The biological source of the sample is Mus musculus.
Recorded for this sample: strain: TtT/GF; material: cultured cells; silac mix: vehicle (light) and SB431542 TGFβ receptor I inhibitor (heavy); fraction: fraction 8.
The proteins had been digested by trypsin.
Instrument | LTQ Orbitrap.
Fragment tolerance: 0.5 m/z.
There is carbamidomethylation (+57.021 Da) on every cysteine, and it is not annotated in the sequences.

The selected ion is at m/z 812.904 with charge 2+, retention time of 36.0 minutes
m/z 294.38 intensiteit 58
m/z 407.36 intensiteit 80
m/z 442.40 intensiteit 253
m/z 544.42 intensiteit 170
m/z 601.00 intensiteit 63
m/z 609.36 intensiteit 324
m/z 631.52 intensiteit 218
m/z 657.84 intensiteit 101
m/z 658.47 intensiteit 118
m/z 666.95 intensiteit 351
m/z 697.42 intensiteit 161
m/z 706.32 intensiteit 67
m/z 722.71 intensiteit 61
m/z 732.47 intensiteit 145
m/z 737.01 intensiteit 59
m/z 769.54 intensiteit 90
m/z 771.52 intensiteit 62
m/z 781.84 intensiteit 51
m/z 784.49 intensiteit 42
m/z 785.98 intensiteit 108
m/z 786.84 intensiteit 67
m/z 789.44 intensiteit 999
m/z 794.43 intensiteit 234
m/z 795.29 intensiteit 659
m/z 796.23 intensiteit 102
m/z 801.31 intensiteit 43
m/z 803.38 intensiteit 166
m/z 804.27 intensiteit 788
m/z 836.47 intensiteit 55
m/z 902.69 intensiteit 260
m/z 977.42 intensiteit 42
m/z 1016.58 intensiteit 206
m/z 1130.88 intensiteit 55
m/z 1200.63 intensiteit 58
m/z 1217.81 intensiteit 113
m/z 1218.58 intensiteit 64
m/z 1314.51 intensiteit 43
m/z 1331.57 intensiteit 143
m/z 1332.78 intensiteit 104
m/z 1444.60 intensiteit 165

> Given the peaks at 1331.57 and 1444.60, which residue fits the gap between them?
Spacing 113.03 -> leucine or isoleucine (L/I), residue mass 113.08.

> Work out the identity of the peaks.
294.38: y2
407.36: y3
544.42: y4
609.36: b5 or y11(2+)
631.52: y5
666.95: y12(2+)
706.32: b6-NH3
732.47: y6
771.52: y7-H2O
789.44: y7
804.27: parent-H2O(2+)
836.47: b7
902.69: y8
977.42: b9-NH3
1016.58: y9
1130.88: y10
1217.81: y11
1314.51: b12-NH3
1331.57: b12
1444.60: b13

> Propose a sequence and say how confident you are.
- YEDSNNLGTSHLLR[+6.0201]	99%

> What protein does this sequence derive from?
Cytochrome b-c1 complex subunit 2, mitochondrial (Uqcrc2, Q9DB77), residues 71 to 84.

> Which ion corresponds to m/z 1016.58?
The m/z 1016.58 peak is y9, meaning the last 9 residues (NLGTSHLLR), charge 1+.